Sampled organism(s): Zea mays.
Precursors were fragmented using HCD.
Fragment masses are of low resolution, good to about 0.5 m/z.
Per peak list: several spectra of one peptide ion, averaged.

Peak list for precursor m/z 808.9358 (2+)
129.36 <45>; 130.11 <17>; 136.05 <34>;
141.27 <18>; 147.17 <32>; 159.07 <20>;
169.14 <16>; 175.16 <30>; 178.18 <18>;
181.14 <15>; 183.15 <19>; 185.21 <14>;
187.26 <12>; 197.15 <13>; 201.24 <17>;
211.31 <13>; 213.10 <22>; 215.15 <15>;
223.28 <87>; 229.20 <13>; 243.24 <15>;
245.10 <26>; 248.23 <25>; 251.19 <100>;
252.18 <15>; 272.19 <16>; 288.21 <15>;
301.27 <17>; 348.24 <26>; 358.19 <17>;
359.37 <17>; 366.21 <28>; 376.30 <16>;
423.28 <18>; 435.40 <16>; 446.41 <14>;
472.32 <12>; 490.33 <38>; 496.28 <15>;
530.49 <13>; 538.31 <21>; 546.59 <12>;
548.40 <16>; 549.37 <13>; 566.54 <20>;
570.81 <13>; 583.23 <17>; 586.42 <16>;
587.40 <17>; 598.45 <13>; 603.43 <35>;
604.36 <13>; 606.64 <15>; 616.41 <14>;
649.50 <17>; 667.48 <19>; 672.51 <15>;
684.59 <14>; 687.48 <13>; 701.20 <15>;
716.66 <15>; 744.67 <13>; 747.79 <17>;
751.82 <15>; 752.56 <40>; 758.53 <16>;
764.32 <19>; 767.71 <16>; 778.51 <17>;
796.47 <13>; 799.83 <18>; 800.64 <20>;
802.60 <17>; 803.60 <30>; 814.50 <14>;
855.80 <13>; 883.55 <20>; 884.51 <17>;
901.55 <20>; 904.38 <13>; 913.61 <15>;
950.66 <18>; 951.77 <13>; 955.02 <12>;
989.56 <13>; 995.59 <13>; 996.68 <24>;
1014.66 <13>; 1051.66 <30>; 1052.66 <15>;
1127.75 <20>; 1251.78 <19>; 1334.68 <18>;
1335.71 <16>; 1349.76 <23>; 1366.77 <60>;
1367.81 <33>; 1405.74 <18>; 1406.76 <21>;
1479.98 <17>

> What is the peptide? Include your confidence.
HLDSLTFSILNQTK (confident, 99%)

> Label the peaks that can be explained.
y1-NH3: 130.11
y1: 147.17
a2: 223.28
y2: 248.23
b2: 251.19
b3-H2O: 348.24
b3: 366.21
y3: 376.30
y4-H2O: 472.32
y4: 490.33
a5: 538.31
b5-H2O: 548.40
y5-NH3: 586.42
y5: 603.43
y5 iso1: 604.36
b6: 667.48
b7-H2O: 796.47
y7: 803.60
b7: 814.50
b8-H2O: 883.55
b8: 901.55
y8: 950.66
y8 iso1: 951.77
b9: 1014.66
y9: 1051.66
y9 iso1: 1052.66
b10: 1127.75
y11: 1251.78
y12-NH3: 1349.76
y12: 1366.77
y12 iso1: 1367.81
y13: 1479.98

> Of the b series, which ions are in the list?
b2, b3, b6, b7, b8, b9 and b10.

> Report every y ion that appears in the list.
y1, y2, y3, y4, y5, y7, y8, y9, y11, y12 and y13.

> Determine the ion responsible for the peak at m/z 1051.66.
mz=1051.66; ion=y9; description=the last 9 residues (TFSILNQTK), charge 1+